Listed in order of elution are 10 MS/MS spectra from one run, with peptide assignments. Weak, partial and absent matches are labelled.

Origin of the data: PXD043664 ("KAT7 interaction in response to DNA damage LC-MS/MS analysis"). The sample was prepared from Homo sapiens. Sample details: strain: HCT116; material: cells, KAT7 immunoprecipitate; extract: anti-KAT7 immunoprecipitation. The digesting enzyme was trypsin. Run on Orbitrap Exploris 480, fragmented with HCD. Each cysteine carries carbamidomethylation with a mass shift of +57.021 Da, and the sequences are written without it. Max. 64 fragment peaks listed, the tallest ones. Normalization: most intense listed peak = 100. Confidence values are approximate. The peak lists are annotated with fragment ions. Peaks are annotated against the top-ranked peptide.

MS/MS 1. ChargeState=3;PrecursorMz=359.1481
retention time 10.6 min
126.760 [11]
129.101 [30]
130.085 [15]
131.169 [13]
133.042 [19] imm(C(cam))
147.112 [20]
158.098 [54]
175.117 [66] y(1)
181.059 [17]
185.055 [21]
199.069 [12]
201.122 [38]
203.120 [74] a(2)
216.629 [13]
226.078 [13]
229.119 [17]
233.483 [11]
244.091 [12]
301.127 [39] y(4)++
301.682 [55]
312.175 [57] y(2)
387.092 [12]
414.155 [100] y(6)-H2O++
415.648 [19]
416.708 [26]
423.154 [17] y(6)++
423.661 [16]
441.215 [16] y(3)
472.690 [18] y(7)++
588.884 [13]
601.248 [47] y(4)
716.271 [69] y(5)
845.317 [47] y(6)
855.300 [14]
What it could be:
  MVEDCEHR | 99%
PTMs: only the fixed ones | Formula: C41H66N14O16S2 | Monoisotopic mass: 1074.4223 Da | Residues the ladder does not order: none

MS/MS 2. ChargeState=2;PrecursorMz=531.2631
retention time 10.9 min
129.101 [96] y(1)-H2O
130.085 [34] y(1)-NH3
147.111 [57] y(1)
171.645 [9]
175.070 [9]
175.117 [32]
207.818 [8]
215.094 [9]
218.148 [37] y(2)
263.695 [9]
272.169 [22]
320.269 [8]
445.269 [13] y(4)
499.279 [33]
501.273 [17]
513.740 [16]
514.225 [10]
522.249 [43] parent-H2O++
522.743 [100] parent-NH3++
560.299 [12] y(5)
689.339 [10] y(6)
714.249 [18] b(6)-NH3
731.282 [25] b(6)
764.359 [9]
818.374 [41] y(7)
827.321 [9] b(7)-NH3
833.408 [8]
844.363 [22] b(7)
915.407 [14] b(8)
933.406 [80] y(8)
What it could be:
  KDEEDNLAK | 90%
PTMs: none | Formula: C43H72N12O19 | Monoisotopic mass: 1060.5037 Da | Residues the ladder does not order: none

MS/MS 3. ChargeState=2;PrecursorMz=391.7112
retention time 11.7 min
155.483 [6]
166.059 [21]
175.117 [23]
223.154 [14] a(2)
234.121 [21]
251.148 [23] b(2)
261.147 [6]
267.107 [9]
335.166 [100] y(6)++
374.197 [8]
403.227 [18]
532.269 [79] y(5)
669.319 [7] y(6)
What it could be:
  LHQAGEK | 75%

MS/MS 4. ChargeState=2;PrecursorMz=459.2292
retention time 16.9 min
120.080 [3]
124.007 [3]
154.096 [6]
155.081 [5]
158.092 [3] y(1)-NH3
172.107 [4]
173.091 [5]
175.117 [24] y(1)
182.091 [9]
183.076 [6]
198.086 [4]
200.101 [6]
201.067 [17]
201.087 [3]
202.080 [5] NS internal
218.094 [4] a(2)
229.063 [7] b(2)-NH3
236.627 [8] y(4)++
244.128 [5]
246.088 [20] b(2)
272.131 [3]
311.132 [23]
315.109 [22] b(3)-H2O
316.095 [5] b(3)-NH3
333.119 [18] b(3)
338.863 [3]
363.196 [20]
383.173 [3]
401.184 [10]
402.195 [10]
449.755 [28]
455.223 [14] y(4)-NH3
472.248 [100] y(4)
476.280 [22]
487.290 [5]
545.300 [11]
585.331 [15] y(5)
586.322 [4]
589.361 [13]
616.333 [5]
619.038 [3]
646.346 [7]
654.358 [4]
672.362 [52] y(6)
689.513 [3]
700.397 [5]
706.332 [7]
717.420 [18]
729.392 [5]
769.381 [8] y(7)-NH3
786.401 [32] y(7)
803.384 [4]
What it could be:
  MNSLPAER | 99%
PTMs: none | Formula: C37H64N12O13S | Monoisotopic mass: 916.4437 Da | Residues the ladder does not order: P5-E7
Likely co-fragmented peptide: QAQLITSR (2+, m/z 458.76): 200.101 is b(2), 363.196 is y(3), 476.280 is y(4), 589.361 is y(5), 717.420 is y(6)

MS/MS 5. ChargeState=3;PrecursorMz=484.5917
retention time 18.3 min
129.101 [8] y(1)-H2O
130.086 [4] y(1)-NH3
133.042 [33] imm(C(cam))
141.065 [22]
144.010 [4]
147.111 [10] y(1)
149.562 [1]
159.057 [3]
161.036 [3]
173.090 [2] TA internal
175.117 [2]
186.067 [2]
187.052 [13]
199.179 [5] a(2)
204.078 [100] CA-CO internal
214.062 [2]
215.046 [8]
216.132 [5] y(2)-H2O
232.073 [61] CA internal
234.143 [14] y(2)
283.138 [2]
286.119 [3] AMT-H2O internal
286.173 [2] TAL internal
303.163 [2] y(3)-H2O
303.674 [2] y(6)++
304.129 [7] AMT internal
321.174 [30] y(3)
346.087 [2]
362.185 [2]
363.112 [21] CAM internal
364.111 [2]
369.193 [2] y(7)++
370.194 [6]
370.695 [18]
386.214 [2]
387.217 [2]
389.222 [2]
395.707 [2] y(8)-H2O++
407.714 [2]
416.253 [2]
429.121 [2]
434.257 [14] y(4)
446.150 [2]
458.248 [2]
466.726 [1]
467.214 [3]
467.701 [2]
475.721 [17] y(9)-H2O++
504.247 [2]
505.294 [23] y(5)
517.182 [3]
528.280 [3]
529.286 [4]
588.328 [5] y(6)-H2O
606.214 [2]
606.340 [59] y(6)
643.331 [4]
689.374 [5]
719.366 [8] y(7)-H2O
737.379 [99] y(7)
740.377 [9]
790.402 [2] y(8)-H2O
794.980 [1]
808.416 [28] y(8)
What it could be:
  LLEKCAMTALSSK | 99%
PTMs: only the fixed ones | Formula: C61H110N16O20S2 | Monoisotopic mass: 1450.7524 Da | Residues the ladder does not order: L1-C5

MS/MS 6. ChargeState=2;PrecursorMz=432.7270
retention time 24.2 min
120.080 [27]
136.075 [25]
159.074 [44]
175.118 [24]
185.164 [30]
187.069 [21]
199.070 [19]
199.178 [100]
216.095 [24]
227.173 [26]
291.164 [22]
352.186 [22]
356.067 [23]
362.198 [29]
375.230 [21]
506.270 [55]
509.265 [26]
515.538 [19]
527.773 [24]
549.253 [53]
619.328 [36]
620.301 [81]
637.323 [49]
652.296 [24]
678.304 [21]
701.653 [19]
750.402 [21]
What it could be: not identified

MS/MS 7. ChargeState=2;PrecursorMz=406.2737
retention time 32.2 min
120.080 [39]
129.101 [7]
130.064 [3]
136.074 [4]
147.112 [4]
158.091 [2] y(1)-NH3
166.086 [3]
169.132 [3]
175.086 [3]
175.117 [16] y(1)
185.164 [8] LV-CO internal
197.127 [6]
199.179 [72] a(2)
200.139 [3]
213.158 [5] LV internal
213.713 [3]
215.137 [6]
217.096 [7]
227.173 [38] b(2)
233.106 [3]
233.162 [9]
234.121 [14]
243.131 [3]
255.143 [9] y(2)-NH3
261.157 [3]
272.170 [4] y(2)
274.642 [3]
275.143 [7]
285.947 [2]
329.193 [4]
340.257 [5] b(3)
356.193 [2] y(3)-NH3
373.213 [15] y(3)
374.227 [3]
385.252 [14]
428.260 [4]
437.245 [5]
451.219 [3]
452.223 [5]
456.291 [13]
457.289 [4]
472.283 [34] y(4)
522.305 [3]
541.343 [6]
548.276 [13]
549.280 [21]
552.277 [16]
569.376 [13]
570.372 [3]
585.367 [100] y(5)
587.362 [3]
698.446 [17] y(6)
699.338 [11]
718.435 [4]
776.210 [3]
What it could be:
  LLLVTPR | 85%
PTMs: none | Formula: C38H70N10O9 | Monoisotopic mass: 810.5327 Da | Residues the ladder does not order: none

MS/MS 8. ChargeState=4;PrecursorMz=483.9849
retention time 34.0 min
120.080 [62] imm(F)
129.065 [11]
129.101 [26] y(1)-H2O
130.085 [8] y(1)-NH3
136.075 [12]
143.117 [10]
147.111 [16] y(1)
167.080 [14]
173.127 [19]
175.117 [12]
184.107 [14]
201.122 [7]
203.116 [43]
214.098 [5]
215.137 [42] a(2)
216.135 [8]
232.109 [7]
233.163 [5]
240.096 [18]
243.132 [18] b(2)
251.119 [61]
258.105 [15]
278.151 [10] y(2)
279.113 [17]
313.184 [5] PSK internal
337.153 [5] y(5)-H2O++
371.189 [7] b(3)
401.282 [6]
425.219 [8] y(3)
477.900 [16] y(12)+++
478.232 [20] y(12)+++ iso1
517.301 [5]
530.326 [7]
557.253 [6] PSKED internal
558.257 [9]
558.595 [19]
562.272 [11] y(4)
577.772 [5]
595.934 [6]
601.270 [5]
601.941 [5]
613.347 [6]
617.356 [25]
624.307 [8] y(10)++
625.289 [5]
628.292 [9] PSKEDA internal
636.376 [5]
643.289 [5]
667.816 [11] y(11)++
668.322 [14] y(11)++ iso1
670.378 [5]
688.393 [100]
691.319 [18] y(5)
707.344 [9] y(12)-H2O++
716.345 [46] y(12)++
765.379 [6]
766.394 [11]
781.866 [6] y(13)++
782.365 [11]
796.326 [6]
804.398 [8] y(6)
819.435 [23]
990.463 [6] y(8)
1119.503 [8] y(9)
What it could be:
  LEQMPSKEDAIEHFMK | 99%
PTMs: none | Formula: C84H133N21O27S2 | Monoisotopic mass: 1931.9121 Da | Residues the ladder does not order: L1-E2, D9-A10

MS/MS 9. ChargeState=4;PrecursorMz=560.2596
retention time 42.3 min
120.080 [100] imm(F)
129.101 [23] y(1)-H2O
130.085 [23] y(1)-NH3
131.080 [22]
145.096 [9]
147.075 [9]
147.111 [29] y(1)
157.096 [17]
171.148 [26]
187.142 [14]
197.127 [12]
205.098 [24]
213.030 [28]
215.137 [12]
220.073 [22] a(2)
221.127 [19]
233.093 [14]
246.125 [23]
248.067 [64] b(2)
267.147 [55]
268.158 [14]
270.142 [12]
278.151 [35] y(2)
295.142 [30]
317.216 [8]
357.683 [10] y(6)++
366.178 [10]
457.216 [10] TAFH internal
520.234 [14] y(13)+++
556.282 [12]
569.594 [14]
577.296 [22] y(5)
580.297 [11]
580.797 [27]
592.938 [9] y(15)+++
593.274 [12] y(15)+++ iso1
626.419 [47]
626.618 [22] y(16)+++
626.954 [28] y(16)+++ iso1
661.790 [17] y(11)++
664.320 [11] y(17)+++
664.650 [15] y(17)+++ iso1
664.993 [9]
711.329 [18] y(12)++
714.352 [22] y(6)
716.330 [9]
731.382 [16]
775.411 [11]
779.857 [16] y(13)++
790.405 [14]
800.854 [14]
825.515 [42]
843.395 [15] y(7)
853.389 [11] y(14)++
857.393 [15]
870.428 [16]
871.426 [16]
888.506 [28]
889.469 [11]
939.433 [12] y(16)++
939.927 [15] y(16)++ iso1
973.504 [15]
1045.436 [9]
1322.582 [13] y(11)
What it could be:
  SCITAFHVTCAFEHGLEMK | 99%
PTMs: only the fixed ones | Formula: C97H148N26O29S3 | Monoisotopic mass: 2237.0068 Da | Residues the ladder does not order: S1-C2, T9-F12, G15-E17

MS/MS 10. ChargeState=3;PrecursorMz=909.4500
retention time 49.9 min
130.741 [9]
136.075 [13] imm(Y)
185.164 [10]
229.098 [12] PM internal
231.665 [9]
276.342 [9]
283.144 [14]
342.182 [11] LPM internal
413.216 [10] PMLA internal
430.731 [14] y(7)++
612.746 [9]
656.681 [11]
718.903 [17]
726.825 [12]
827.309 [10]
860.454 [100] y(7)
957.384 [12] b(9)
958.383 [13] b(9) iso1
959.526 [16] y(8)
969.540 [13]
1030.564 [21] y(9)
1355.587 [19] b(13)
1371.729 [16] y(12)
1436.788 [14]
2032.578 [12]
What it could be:
  EPEEAGQDTPSTLPMLAVPQIPSYR | 60%